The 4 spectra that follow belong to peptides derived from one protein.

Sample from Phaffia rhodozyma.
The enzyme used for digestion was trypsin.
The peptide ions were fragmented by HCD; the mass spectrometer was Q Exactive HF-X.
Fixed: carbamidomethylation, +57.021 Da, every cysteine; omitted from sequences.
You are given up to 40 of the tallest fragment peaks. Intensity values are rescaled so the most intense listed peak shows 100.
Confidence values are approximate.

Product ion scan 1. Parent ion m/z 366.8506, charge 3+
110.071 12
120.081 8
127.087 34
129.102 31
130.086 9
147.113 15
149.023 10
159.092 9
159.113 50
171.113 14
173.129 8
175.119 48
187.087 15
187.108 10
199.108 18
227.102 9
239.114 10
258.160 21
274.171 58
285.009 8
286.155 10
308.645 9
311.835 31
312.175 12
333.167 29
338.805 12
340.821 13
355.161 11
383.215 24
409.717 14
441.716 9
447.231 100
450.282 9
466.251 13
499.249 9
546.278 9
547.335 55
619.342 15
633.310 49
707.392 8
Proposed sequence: TPEQLM[Oxidation]AHR
Reliability: 99%
Next best: none
Fragment ions:
110.071 12 H immonium
120.081 8 unknown
127.087 34 unknown
129.102 31 unknown
130.086 9 unknown
147.113 15 unknown
149.023 10 unknown
159.092 9 unknown
159.113 50 unknown
171.113 14 a_2
173.129 8 unknown
175.119 48 y_1
187.087 15 unknown
187.108 10 unknown
199.108 18 b_2
227.102 9 unknown
239.114 10 unknown
258.160 21 unknown
274.171 58 unknown
285.009 8 unknown
286.155 10 unknown
308.645 9 unknown
311.835 31 unknown
312.175 12 y_2
333.167 29 y_8+++
338.805 12 unknown
340.821 13 unknown
355.161 11 unknown
383.215 24 y_3
409.717 14 unknown
441.716 9 y_7-H2O++
447.231 100 unknown
450.282 9 unknown
466.251 13 y_4-CH4SO
499.249 9 y_8++
546.278 9 unknown
547.335 55 unknown
619.342 15 unknown
633.310 49 unknown
707.392 8 y_6-CH4SO

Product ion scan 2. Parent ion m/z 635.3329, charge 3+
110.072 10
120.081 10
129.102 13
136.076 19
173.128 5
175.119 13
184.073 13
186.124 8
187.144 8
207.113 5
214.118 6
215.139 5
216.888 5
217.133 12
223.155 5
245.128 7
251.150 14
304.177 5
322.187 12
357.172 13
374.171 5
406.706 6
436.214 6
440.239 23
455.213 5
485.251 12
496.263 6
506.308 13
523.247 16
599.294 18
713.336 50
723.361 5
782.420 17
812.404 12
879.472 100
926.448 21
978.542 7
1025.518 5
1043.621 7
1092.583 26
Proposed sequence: HLAYNNVNVPFEFALR
Reliability: 99%
Next best: none
Fragment ions:
110.072 10 H immonium
120.081 10 F immonium
129.102 13 unknown
136.076 19 Y immonium
173.128 5 unknown
175.119 13 y_1
184.073 13 unknown
186.124 8 internal NV-CO
187.144 8 unknown
207.113 5 unknown
214.118 6 internal NV
215.139 5 unknown
216.888 5 unknown
217.133 12 internal PF-CO
223.155 5 a_2
245.128 7 internal PF
251.150 14 b_2
304.177 5 b_3-H2O
322.187 12 b_3
357.172 13 b_6++
374.171 5 internal PFE
406.706 6 b_7++
436.214 6 unknown
440.239 23 y_7++
455.213 5 b_8-NH3++
485.251 12 b_4
496.263 6 unknown
506.308 13 y_4
523.247 16 unknown
599.294 18 b_5
713.336 50 b_6
723.361 5 unknown
782.420 17 y_6
812.404 12 b_7
879.472 100 y_7
926.448 21 b_8
978.542 7 y_8
1025.518 5 b_9
1043.621 7 unknown
1092.583 26 y_9

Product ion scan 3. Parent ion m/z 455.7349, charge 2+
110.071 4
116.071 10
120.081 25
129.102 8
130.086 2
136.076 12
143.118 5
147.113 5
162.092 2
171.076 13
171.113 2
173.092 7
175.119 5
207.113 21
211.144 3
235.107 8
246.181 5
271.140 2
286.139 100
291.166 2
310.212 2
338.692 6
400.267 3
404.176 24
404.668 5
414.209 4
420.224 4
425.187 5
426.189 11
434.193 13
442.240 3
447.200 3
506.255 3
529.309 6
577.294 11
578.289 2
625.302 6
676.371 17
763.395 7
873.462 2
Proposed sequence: FSVANTGSK
Reliability: 99%
Next best: none
Fragment ions:
110.071 4 unknown
116.071 10 unknown
120.081 25 F immonium
129.102 8 y_1-H2O
130.086 2 y_1-NH3
136.076 12 unknown
143.118 5 unknown
147.113 5 y_1
162.092 2 unknown
171.076 13 unknown
171.113 2 unknown
173.092 7 unknown
175.119 5 unknown
207.113 21 a_2
211.144 3 unknown
235.107 8 b_2
246.181 5 unknown
271.140 2 unknown
286.139 100 unknown
291.166 2 y_3
310.212 2 unknown
338.692 6 unknown
400.267 3 unknown
404.176 24 unknown
404.668 5 unknown
414.209 4 unknown
420.224 4 unknown
425.187 5 unknown
426.189 11 unknown
434.193 13 unknown
442.240 3 unknown
447.200 3 unknown
506.255 3 y_5
529.309 6 unknown
577.294 11 y_6
578.289 2 unknown
625.302 6 unknown
676.371 17 unknown
763.395 7 y_8
873.462 2 unknown

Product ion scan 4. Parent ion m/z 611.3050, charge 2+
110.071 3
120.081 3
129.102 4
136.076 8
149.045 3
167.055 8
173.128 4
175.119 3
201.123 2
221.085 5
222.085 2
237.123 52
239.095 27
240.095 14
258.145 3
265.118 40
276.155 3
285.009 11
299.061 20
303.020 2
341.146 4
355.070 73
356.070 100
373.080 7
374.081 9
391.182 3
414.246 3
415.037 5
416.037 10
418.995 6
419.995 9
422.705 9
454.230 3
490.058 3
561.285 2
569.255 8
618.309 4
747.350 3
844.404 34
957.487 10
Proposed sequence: TYLPENLDEK
Reliability: 99%
Next best: none
Fragment ions:
110.071 3 unknown
120.081 3 unknown
129.102 4 y_1-H2O
136.076 8 Y immonium
149.045 3 unknown
167.055 8 unknown
173.128 4 unknown
175.119 3 unknown
201.123 2 unknown
221.085 5 unknown
222.085 2 unknown
237.123 52 a_2
239.095 27 unknown
240.095 14 unknown
258.145 3 y_2-H2O
265.118 40 b_2
276.155 3 y_2
285.009 11 unknown
299.061 20 unknown
303.020 2 unknown
341.146 4 internal PEN
355.070 73 unknown
356.070 100 unknown
373.080 7 unknown
374.081 9 unknown
391.182 3 y_3
414.246 3 unknown
415.037 5 unknown
416.037 10 unknown
418.995 6 unknown
419.995 9 unknown
422.705 9 y_7++
454.230 3 internal LPEN
490.058 3 unknown
561.285 2 unknown
569.255 8 internal PENLD
618.309 4 y_5
747.350 3 y_6
844.404 34 y_7
957.487 10 y_8

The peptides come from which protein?
Uncharacterized protein (A0A0F7STK5).

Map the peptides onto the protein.
FSVANTGSK (39-47), TYLPENLDEK (58-67), HLAYNNVNVPFEFALR (76-91), TPEQLMAHR (191-199).

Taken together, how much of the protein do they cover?
The protein has 283 residues and they cover 44 of them (16%).